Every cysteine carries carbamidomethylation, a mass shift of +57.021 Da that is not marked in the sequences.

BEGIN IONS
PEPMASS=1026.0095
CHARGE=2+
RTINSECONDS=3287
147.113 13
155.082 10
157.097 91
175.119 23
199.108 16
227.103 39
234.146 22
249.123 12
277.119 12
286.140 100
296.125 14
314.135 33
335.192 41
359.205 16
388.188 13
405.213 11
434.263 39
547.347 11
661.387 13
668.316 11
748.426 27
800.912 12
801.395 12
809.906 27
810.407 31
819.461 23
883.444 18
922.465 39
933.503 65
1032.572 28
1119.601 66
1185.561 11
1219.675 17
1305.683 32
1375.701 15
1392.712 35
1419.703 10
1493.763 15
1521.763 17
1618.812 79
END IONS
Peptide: GVEFPESWSVNASNIVTSK
Confidence: confident, 99%
Precursor error: +1.8 ppm
Explained intensity: 84%
Source protein: Vitamin B12-dependent ribonucleotide reductase (nrdJ, Q0RDY5)
Residues: 59-77
Protein's organism: Frankia alni
Observed mass: 2050.004 Da
Peak assignments: 147.11 y1, 157.10 b2, 199.11 internal PE-CO, 227.10 internal PE, 234.15 y2, 249.12 internal EF-CO, 277.12 internal EF, 286.14 b3, 296.13 internal PES-H2O, 314.14 internal PES, 335.19 y3, 434.26 y4, 547.35 y5, 661.39 y6, 748.43 y7, 800.91 y15-H2O++, 801.40 y15-NH3++, 809.91 y15++, 810.41 y15++ 13C, 819.46 y8, 883.44 y16++, 933.50 y9, 1032.57 y10, 1119.60 y11, 1305.68 y12, 1375.70 y13-NH3, 1392.71 y13, 1521.76 y14, 1618.81 y15

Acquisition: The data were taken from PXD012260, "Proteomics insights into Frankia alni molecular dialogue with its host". Sample source (organism): Frankia alni ACN14a. Recorded for this sample: strain: ACN14a. The protease here was trypsin. MS instrument: Q Exactive.